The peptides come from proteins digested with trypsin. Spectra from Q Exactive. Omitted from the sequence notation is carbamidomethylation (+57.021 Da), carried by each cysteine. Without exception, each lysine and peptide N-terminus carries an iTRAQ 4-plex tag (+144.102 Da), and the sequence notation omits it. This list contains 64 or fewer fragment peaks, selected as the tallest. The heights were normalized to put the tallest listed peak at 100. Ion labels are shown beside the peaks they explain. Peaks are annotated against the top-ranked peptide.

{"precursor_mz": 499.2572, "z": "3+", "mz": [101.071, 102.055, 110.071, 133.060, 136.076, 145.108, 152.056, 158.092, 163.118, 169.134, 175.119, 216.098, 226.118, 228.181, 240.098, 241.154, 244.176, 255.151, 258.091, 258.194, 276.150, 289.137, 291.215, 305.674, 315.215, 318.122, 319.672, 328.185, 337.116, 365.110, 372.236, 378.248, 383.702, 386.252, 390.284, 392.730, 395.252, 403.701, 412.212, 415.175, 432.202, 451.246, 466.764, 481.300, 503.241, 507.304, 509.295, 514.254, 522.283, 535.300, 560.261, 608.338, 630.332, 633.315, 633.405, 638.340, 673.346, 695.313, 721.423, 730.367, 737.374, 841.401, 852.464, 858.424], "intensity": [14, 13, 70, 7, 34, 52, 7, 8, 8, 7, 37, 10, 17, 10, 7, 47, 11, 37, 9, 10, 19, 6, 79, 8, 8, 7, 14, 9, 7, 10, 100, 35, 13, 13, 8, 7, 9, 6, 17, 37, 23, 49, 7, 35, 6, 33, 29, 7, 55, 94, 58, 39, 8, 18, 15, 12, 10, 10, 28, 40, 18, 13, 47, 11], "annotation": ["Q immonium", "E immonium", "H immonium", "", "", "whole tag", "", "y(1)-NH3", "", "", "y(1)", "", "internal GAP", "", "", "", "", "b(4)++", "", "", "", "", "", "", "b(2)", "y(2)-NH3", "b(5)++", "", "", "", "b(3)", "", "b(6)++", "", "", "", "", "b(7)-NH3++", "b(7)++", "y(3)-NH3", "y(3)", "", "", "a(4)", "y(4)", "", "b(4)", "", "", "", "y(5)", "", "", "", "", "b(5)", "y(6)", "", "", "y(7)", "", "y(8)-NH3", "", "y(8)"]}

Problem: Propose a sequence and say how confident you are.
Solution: GLGHEQGIGAPCR (confident, 99%)

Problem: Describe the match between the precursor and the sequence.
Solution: The calculated m/z is 499.2567, so the error is +1.0 ppm.